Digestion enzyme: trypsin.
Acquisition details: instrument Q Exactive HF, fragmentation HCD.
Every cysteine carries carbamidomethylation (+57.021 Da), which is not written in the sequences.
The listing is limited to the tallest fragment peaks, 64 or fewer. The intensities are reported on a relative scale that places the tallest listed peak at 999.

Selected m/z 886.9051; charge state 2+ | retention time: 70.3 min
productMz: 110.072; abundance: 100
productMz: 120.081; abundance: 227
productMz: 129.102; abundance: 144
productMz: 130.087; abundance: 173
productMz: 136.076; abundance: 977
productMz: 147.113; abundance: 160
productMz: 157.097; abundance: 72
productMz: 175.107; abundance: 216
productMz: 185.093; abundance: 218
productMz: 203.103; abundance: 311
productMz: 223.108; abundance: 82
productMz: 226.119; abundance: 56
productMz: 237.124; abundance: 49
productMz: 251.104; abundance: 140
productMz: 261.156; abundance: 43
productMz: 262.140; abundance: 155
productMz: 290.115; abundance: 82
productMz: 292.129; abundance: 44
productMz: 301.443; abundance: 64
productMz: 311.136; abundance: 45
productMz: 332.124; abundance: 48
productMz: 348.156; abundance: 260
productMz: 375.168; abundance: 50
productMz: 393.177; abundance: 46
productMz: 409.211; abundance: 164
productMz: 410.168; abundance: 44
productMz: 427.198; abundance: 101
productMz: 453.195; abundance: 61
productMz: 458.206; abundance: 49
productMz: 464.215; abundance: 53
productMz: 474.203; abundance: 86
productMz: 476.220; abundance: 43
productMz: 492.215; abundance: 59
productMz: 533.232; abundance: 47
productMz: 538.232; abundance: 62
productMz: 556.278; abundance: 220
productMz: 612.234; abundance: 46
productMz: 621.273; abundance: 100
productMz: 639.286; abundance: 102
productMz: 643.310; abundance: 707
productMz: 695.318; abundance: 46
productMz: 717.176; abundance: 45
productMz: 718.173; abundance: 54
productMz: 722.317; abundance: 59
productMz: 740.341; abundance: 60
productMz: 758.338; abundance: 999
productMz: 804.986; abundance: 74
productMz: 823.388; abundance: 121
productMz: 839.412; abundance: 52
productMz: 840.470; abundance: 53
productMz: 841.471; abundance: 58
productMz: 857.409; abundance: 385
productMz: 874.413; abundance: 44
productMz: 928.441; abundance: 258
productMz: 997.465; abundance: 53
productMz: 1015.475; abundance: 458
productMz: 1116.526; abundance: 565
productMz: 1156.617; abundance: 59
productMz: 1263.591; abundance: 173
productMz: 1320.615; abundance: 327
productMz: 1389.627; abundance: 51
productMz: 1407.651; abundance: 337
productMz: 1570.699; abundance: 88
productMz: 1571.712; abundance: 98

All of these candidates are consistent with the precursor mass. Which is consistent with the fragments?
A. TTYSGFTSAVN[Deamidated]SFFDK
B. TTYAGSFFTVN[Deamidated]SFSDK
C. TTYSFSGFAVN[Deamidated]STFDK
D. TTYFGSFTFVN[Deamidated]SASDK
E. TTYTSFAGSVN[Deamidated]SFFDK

The answer is A, TTYSGFTSAVN[Deamidated]SFFDK. Matching b and y ions: 16 for A, 5 for B, 8 for C, 6 for D and 11 for E.

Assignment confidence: 0.99
Peak assignments: 758.338 b7 | 136.076 Y immonium | 643.310 y5 | 1116.526 y10 | 1015.475 b10 | 857.409 y7 | 1407.651 y13 | 1320.615 y12 | 203.103 b2 | 348.156 b3-H2O | 928.441 y8 | 120.081 F immonium | 556.278 y4 | 185.093 b2-H2O | 175.107 a2 | 1263.591 y11 | 130.087 y1-NH3 | 409.211 y3 | 147.113 y1 | 262.140 y2 | 129.102 y1-H2O | 251.104 YS internal | 1571.712 y14+i | 1570.699 y14 | 223.108 YS-CO internal | 453.195 b4 | 492.215 b5-H2O | 997.465 b10-H2O | 1389.627 y13-H2O | 393.177 SGFT internal | 695.318 y13-H2O²⁺ | 292.129 SGF internal